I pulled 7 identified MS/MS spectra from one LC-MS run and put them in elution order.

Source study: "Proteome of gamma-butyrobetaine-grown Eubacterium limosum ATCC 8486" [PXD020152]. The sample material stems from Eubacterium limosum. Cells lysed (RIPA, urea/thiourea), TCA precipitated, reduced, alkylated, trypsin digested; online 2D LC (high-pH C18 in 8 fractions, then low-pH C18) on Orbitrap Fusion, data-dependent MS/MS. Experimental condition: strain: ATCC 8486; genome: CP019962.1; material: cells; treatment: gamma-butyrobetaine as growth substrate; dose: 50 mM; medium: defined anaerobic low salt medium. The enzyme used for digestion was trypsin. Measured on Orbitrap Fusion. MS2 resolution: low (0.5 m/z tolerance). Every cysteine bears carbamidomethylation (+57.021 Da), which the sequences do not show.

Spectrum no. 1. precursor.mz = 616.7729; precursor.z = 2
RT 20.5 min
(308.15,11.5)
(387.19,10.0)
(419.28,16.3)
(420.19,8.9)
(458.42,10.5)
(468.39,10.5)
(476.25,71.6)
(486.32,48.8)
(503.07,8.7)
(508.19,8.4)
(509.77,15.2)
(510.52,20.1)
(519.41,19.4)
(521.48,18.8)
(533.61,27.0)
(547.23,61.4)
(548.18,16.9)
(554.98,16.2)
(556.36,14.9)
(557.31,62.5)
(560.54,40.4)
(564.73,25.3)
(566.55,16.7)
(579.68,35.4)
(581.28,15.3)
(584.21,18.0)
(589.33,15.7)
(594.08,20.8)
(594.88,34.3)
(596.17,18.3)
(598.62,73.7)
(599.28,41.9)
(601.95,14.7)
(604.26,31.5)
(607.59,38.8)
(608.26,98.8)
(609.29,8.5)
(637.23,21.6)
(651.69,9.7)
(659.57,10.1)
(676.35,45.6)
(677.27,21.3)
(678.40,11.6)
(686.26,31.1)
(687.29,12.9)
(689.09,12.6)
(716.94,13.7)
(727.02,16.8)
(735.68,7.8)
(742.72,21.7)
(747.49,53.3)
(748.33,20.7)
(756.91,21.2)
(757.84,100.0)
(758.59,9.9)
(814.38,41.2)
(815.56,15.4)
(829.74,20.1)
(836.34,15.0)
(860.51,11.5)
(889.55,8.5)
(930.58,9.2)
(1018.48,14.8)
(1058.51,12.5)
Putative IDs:
1. DVEAAAEAGN[+0.9840]ER - 0.85
Mods: deamidation on N10 | Elemental formula: C48H77N15O23
Fragment annotation: 476.25 is y4 | 557.31 is b6 | 547.23 is y5 | 747.49 is y7 | 486.32 is b5 | 676.35 is y6 | 814.38 is b9 | 607.59 is prec-H2O++ | 686.26 is b7 | 677.27 is y6 isotope | 748.33 is y7 isotope | 548.18 is y5 isotope | 419.28 is y3 | 815.56 is b9 isotope | 509.77 is y10++ | 1018.48 is y10 | 687.29 is b7 isotope | 1058.51 is b11 | 468.39 is b5-H2O | 387.19 is a4 | 889.55 is y9

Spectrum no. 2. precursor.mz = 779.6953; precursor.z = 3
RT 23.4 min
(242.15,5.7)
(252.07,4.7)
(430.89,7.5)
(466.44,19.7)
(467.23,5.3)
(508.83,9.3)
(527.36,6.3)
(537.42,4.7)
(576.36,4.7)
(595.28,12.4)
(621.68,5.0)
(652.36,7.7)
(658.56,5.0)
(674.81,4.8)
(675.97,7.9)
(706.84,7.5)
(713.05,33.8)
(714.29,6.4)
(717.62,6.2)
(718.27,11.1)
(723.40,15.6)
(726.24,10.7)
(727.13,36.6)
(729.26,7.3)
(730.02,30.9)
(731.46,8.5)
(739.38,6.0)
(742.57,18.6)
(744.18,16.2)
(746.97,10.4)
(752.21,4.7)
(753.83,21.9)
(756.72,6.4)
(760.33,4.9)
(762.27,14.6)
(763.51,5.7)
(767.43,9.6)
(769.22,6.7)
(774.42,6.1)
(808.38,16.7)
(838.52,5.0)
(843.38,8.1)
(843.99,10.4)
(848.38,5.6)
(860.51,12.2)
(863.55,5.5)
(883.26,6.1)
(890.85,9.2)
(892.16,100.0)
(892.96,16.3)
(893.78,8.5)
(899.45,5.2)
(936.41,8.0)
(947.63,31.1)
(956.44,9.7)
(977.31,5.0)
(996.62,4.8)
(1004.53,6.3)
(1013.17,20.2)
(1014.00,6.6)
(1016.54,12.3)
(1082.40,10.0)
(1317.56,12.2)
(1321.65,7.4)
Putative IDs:
1. IAQIEPCHEQN[+0.9840]GVHAADGYAR - 0.95
Mods: deamidation on N11 | Elemental formula: C98H149N31O34S
Fragment annotation: 892.16 is y16++ | 947.63 is y17-H2O++ | 1013.17 is y18++ | 466.44 is y4 | 723.40 is y7 | 1016.54 is y10 | 860.51 is y8 | 1082.40 is b20++ | 508.83 is y10++ | 936.41 is b17++ | 430.89 is y8++ | 1321.65 is b11 | 527.36 is a5 | 739.38 is b13++ | 537.42 is b5-H2O

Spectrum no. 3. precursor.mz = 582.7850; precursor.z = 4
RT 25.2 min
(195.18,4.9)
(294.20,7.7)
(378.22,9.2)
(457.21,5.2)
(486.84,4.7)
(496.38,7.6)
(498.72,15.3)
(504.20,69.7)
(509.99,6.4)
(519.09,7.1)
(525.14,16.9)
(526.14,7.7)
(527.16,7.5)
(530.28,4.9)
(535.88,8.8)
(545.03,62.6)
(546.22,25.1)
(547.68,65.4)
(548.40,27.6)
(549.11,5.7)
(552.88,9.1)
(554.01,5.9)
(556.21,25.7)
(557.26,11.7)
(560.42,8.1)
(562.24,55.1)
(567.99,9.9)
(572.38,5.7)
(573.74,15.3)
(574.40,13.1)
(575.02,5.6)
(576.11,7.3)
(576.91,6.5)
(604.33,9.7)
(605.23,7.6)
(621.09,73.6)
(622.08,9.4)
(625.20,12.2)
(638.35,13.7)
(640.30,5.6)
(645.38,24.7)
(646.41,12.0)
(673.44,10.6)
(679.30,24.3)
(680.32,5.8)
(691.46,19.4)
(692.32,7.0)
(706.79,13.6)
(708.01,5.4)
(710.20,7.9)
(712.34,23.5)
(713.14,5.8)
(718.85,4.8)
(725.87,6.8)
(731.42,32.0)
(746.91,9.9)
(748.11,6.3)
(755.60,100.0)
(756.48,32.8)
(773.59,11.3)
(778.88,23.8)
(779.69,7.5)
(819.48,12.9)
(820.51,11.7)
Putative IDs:
1. HGVYFSKPGN[+0.9840]GICHQVEIER - 0.95
Mods: deamidation on N10 | Elemental formula: C102H154N30O31S
Fragment annotation: 755.60 is y13++ | 621.09 is y10++ | 504.20 is y13+++ | 545.03 is b10++ | 562.24 is b15+++ | 731.42 is y19+++ | 645.38 is y5 | 679.30 is y17+++ | 712.34 is y18+++ | 691.46 is b6 | 573.74 is b11++ | 706.79 is y12++ | 819.48 is b7 or y14++ | 646.41 is y5 isotope | 773.59 is y6 | 604.33 is b5 | 535.88 is y8++ or b10-H2O++ | 294.20 is b3 | 692.32 is b6 isotope | 457.21 is b4 | 195.18 is b2

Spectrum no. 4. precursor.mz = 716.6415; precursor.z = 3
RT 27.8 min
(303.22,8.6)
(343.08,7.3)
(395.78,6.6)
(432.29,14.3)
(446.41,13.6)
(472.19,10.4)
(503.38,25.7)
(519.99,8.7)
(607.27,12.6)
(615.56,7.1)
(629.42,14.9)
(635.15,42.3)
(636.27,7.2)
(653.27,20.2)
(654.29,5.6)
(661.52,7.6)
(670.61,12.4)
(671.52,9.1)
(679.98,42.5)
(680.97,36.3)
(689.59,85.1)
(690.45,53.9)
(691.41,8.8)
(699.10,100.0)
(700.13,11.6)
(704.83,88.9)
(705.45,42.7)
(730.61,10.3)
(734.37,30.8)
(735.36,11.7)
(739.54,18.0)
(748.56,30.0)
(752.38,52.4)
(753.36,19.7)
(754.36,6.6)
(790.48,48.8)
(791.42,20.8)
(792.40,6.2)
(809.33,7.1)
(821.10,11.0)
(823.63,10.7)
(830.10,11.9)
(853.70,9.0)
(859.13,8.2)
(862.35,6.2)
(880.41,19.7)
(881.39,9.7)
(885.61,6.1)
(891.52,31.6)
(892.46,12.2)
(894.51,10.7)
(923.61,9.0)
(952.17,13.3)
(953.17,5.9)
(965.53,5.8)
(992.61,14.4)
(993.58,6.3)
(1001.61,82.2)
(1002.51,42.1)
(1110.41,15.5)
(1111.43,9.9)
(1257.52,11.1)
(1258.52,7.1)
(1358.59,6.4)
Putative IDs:
1. EACEYVGADDFTTN[+0.9840]AAEGVK - 0.98
Mods: deamidation on N14 | Elemental formula: C90H134N22O37S
Fragment annotation: 699.10 is y14++ | 689.59 is y7 | 1001.61 is b19++ | 752.38 is b6 | 790.48 is y8 | 679.98 is b12++ | 635.15 is y12++ | 891.52 is y9 | 734.37 is b6-H2O | 748.56 is y15++ | 503.38 is y5 | 791.42 is y8 isotope | 653.27 is b5 | 880.41 is b8 | 753.36 is b6 isotope | 739.54 is y15-H2O++ | 1110.41 is b10 | 629.42 is b11++ | 992.61 is b19-H2O++ | 432.29 is y4 | 446.41 is y9++ | 952.17 is b18++ | 670.61 is y13++ | 892.46 is y9 isotope | 830.10 is y16++ | 735.36 is b6-H2O isotope | 1257.52 is b11 | 821.10 is y16-H2O++ | 894.51 is y17++ | 823.63 is b15++ | 472.19 is b4-H2O | 730.61 is b13++ | 1111.43 is b10 isotope | 881.39 is b8 isotope | 923.61 is b17++ | 519.99 is y10++ | 303.22 is y3 | 859.13 is b16++ | 661.52 is y13-H2O++ | 343.08 is b3-H2O | 809.33 is b7 | 1258.52 is b11 isotope | 395.78 is y8++ | 1358.59 is b12 | 862.35 is b8-H2O | 885.61 is y17-H2O++ | 965.53 is y18-H2O++ | 654.29 is b5 isotope

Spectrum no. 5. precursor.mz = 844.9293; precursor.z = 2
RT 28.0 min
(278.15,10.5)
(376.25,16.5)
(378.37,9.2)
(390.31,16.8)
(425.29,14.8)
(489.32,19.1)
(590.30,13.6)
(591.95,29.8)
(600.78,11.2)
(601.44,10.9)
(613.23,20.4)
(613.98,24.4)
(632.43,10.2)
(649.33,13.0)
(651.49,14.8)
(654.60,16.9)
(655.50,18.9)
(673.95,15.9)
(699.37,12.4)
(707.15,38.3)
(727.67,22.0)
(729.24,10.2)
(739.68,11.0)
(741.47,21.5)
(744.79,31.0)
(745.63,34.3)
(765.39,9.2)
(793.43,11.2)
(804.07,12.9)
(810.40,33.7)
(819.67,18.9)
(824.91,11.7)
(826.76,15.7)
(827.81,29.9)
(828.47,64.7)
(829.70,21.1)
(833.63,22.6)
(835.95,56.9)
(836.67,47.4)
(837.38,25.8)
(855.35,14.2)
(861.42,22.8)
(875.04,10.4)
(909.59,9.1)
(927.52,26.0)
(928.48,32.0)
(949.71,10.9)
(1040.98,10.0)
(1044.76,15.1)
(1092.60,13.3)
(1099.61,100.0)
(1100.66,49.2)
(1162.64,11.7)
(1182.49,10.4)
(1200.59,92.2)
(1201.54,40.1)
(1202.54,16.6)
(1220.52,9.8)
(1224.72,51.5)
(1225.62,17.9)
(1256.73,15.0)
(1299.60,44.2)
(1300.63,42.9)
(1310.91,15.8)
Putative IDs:
1. LYIVTN[+0.9840]GVSSTQYSR - 0.95
Mods: deamidation on N6 | Elemental formula: C74H117N19O26
Fragment annotation: 1099.61 is y10 | 1200.59 is y11 | 828.47 is y7 | 835.95 is prec-H2O++ | 1100.66 is y10 isotope | 1299.60 is y12 | 1300.63 is y12 isotope | 1201.54 is y11 isotope | 707.15 is y13++ | 927.52 is y8 | 861.42 is b8 | 741.47 is y6 | 489.32 is b4 | 654.60 is y5 | 390.31 is b3 | 425.29 is y3 | 590.30 is b5 | 909.59 is y8-H2O

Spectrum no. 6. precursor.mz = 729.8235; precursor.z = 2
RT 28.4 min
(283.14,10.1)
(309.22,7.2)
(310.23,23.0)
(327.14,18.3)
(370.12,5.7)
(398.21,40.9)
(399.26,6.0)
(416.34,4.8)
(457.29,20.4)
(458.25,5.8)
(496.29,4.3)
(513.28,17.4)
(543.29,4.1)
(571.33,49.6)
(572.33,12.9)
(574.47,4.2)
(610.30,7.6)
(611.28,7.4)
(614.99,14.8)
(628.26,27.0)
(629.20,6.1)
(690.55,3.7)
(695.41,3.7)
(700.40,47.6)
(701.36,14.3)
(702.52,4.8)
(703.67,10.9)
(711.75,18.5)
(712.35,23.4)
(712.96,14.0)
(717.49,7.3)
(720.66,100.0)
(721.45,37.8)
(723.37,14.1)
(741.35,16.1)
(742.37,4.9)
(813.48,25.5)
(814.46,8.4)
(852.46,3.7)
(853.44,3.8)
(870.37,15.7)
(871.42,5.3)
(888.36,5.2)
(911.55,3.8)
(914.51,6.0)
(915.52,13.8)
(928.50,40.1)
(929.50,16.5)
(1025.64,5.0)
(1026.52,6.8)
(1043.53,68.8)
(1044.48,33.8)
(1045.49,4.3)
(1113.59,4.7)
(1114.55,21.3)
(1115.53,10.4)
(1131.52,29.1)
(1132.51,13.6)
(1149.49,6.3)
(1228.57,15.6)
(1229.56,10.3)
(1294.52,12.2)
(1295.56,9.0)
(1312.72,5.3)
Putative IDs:
1. Q[+0.9840]TNADDLENFYK - 0.85
2. QTN[+0.9840]ADDLENFYK - 0.10
These differ only in where the modification sits.
Mods: deamidation on Q1 | Elemental formula: C63H91N15O25
Fragment annotation (best match): 720.66 is prec-H2O++ | 1043.53 is y8 | 571.33 is y4 | 700.40 is y5 | 398.21 is b4-H2O | 928.50 is y7 | 1044.48 is y8 isotope | 1131.52 is b10-H2O | 628.26 is b6-H2O | 813.48 is y6 | 310.23 is y2 | 1114.55 is y9 | 457.29 is y3 | 327.14 is b3-H2O | 513.28 is b5-H2O | 929.50 is y7 isotope | 741.35 is b7-H2O | 870.37 is b8-H2O | 1228.57 is y10 | 614.99 is y10++ | 701.36 is y5 isotope | 572.33 is y4 isotope | 1294.52 is b11-H2O | 1115.53 is y9 isotope | 1229.56 is y10 isotope | 814.46 is y6 isotope | 1026.52 is y8-NH3 | 1149.49 is b10 | 458.25 is y3 isotope | 888.36 is b8 | 1025.64 is y8-H2O | 416.34 is b4 | 911.55 is y7-NH3

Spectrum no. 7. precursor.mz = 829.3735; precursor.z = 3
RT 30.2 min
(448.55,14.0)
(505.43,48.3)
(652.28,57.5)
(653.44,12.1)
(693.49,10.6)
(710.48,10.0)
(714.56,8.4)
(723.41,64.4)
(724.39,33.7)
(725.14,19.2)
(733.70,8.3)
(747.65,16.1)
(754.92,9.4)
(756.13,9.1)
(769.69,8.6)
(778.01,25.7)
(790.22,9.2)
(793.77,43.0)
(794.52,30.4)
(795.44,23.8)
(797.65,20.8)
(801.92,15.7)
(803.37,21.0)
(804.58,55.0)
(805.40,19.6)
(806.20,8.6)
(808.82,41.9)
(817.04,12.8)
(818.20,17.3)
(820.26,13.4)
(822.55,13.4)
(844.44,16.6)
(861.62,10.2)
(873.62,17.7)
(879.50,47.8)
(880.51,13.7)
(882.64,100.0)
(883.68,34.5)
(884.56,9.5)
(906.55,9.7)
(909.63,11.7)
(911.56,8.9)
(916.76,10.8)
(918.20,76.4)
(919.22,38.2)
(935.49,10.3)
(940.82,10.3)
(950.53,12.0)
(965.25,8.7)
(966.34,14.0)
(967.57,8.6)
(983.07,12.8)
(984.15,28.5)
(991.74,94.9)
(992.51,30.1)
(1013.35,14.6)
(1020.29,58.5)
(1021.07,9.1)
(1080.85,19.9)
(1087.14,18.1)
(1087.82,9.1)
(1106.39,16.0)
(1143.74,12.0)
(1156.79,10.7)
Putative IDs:
1. YYDIEGAHACGIDAAGVAFGN[+0.9840]GTR - 0.90
Mods: deamidation on N21 | Elemental formula: C107H156N30O37S
Fragment annotation: 882.64 is b17++ | 991.74 is b19++ | 918.20 is b18++ | 723.41 is y7 | 1020.29 is b20++ | 652.28 is y6 | 804.58 is b15++ | 505.43 is y5 | 879.50 is y9 | 724.39 is y7 isotope | 1080.85 is y22++ | 873.62 is y18++ or b17-H2O++ | 1106.39 is b22++ | 880.51 is y9 isotope | 822.55 is y8 | 653.44 is y6 isotope | 950.53 is y10 | 1156.79 is b23++ | 769.69 is y16++ | 733.70 is b13++ or y15++